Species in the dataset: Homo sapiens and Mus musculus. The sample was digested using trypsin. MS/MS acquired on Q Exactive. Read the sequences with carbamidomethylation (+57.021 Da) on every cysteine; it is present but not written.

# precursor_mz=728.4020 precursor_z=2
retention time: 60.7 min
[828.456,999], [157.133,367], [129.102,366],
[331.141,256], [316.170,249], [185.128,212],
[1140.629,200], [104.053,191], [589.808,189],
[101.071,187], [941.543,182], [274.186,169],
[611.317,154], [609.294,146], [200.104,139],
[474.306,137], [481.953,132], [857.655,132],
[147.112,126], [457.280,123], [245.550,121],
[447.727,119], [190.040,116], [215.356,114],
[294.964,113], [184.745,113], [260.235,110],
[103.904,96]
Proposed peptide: AIMAQLPQEQKAK
Conf.: 99%
Modified residues: none | Calculated monoisotopic mass: 1454.7915 Da | Bonds covered: 6 of 12 | Order not fixed by the main ion series: A1-I2, A4-Q5, P7-E9, Q10-A12
Identified fragments: 101.071 (imm(Q)) | 104.053 (imm(M)) | 129.102 (y1-H2O) | 147.112 (y1) | 157.133 (a2) | 185.128 (b2) | 200.104 (int. AQ) | 316.170 (b3) | 331.141 (int. MAQ) | 457.280 (y4-NH3) | 474.306 (y4) | 611.317 (b6-NH3) | 828.456 (y7) | 941.543 (y8) | 1140.629 (y10)